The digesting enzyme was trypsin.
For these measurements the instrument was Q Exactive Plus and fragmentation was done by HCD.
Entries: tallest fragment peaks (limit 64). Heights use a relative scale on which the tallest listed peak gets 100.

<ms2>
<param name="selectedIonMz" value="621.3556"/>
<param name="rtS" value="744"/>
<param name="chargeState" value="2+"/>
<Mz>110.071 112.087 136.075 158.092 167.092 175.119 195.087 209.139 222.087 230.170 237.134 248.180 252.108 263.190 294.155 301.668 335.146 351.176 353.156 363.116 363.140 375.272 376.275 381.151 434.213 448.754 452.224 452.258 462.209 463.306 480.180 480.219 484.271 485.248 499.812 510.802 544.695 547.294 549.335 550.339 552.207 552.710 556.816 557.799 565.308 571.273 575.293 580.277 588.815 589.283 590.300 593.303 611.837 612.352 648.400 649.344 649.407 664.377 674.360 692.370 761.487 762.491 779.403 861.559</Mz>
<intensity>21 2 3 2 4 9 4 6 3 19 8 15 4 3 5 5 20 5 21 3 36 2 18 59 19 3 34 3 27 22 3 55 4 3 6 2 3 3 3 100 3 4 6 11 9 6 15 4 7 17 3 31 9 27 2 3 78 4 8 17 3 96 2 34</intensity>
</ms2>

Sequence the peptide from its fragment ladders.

The precursor is at m/z 621.3556, its charge is 2+, and its neutral mass is 1240.697 Da.

y series, read from the C-terminus, starting from water plus a proton (19.018):
y1 376.275: +357.257 = K(+229.16)
y2 463.306: +87.031 = S
y3 550.339: +87.033 = S
y4 649.407: +99.068 = V
y5 762.491: +113.084 = L/I
y6 861.559: +99.068 = V
MH+ - last y ion: 380.14 = a gap, not read here

b series, N-terminal end first, starting from the mass of a proton (1.007):
b(n) 381.151: +380.144 = a gap, not read here
b(n) 480.219: +99.068 = V
b(n) 593.303: +113.084 = L/I
b(n) 692.370: +99.067 = V
b(n) 779.403: +87.033 = S
Delta mass, final b ion to full peptide (MH+ minus water): 444.29 = a mass that would fit K(+229.16) + S

Partial sequence: [gap 380.144]VLVSSK[TMT6plex]. Leu and Ile weigh the same, so both are written L.

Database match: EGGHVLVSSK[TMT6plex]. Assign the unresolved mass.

380.144 = EGGH (calculated 380.144)
The peptide's calculated mass is 1240.698 Da.

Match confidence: near certain, 99%
Peak assignments: 376.275 is y1, 463.306 is y2, 550.339 is y3, 649.407 is y4, 762.491 is y5, 861.559 is y6, 499.812 is y7++, 381.151 is b4, 480.219 is b5, 593.303 is b6, 692.370 is b7, 779.403 is b8, 363.140 is b4-H2O, 462.209 is b5-H2O, 575.293 is b6-H2O, 674.360 is b7-H2O, 353.156 is a4, 452.224 is a5, 565.308 is a6, 664.377 is a7, 612.352 is parent-H2O++, 167.092 is internal-GH-CO, 195.087 is internal-GH, 209.139 is internal-HV-CO, 237.134 is internal-HV, 252.108 is internal-GGH, 294.155 is internal-GHV, 351.176 is internal-GGHV, 110.071 is immonium H, 230.170 is whole tag